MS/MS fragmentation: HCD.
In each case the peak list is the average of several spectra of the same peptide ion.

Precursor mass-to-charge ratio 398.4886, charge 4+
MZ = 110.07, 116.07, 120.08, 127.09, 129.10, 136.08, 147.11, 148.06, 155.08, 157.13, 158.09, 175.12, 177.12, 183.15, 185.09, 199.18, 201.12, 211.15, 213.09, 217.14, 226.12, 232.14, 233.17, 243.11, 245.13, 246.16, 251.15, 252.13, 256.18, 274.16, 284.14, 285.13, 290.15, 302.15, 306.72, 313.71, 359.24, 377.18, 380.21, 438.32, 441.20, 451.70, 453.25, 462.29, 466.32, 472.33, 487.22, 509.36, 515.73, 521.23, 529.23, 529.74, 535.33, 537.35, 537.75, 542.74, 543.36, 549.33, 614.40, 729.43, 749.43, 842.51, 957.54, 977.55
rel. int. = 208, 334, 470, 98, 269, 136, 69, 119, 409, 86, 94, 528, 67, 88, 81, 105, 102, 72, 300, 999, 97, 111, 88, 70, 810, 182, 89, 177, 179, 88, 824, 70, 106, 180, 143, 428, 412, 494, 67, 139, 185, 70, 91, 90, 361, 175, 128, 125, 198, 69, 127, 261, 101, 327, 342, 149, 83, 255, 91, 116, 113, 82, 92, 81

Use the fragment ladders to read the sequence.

From precursor m/z 398.4886 and charge 4+, the neutral mass comes to 1589.925 Da.

Start at 19.018 (water plus a proton) and follow the y series from the C-terminus:
y1 175.12: +156.10 = R
y2 246.16: +71.04 = A
y3 359.24: +113.08 = L/I
y4 472.33: +113.09 = L/I
y5 543.36: +71.03 = A
y6 614.40: +71.04 = A
y7 729.43: +115.03 = D
y8 842.51: +113.08 = L/I
y9 957.54: +115.03 = D
Subtracting the last y ion from MH+: 633.39 = a stretch that the mass alone does not identify

b series, N-terminal end first, starting from the mass of a proton (1.007):
b2 256.18: +255.17 = a gap, perhaps R + V
b4 466.32: +210.14 = a gap, perhaps L/I + P
b5 537.35: +71.03 = A
b7 749.43: +212.08 = a gap, perhaps D + P
b9 977.55: +228.12 = a gap, perhaps D + L/I, or E + V

Joining the ladders at b 537.35 and y 957.54: 97.05 = P

Partial sequence: [gap 255.17][gap 210.14]APDLDAALLAR. L = Leu or Ile.

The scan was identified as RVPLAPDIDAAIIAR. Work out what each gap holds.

255.17: RV, 255.170 by calculation
210.14: PL, 210.137 by calculation
Its calculated mass is 1589.925 Da, and the precursor gives 1589.925.

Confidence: confident, 99%
Annotation: {"y1": 175.12, "b2-NH3++": 120.08, "y3": 359.24, "b4": 466.32, "b5": 537.35, "int PDID": 441.20, "y2": 246.16, "b2": 256.18, "y4": 472.33, "a4": 438.32, "a5": 509.36, "y7": 729.43, "b7": 749.43, "y1-NH3": 158.09, "y9": 957.54, "y6": 614.40, "y5": 543.36, "y8": 842.51, "b9": 977.55, "b3++": 177.12}